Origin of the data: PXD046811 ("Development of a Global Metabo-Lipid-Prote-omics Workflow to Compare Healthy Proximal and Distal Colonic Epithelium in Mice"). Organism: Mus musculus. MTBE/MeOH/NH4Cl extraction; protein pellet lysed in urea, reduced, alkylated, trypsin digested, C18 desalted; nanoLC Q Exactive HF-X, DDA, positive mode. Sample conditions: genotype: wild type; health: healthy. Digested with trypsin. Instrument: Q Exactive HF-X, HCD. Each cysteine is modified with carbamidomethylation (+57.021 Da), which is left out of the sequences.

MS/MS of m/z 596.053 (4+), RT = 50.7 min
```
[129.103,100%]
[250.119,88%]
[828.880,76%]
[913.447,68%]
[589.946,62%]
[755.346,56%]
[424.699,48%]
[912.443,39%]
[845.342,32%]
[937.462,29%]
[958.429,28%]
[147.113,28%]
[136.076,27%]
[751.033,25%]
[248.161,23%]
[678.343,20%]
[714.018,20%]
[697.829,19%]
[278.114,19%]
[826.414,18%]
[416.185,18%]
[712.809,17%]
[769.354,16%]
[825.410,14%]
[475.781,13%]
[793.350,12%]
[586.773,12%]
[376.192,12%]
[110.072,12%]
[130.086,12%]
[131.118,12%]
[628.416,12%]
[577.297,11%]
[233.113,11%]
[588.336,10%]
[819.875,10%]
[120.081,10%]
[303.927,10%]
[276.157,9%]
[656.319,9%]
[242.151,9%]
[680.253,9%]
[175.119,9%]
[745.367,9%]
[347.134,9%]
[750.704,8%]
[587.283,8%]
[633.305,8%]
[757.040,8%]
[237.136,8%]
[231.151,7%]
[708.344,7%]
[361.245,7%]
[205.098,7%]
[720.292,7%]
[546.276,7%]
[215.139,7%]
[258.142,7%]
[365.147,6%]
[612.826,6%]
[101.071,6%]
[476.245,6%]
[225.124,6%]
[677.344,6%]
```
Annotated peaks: 147.113: y1 | 276.157: y2 | 612.826: y10++ | 677.344: y11++ | 714.018: y18+++ | 242.151: b2 | 129.103: y1-H2O | 130.086: y1-NH3 | 258.142: y2-H2O | 376.192: y6-H2O++ | 225.124: b2-NH3 | 769.354: b7-H2O | 101.071: imm Q | 110.072: imm H | 120.081: imm F
Call: IQSSHSFQLENVNKLHQDEK
Chance of being right: 0.90
Runners-up: -
Formula: C102H161N31O35
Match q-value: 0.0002
Taxon: Mus musculus
Precursor neutral mass: 2380.183 Da
Residues whose order the peaks leave open: I1-Q2, S3-L9, N11-D18